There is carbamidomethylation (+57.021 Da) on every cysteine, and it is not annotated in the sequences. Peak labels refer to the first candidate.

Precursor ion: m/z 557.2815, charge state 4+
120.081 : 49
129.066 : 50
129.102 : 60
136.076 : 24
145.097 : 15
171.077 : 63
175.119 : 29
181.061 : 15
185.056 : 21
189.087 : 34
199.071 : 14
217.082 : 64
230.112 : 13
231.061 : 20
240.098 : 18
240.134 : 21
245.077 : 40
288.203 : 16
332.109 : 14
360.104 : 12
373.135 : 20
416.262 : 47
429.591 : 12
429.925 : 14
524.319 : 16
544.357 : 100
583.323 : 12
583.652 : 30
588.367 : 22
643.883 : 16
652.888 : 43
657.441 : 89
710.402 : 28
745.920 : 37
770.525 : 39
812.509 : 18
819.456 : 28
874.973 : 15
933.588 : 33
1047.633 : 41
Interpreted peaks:
mz,ion
175.119,y1
288.203,y2
416.262,y3
544.357,y4
657.441,y5
770.525,y6
933.588,y7
1047.633,y8
524.319,y8^2
588.367,y9^2
652.888,y10^2
710.402,y11^2
745.920,y12^2
819.456,y13^2
217.082,b2
332.109,b3
643.883,y10-H2O^2
874.973,y14-NH3^2
199.071,b2-H2O
189.087,a2
231.061,internal DD
245.077,internal DE
360.104,internal DDE
373.135,internal DEQ
120.081,imm(F)
136.076,imm(Y)
Potential peptides:
1. TDDEQFADEKNYLIKQIR [almost certain, 99%]
PTMs: none
Elemental formula: C97H152N26O34
Theoretical neutral mass: 2225.0964 Da
Explained intensity: 71%
Taxon: Homo sapiens

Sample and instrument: Sample source (organism): Homo sapiens. For digestion, trypsin was used. Fragmentation technique: HCD.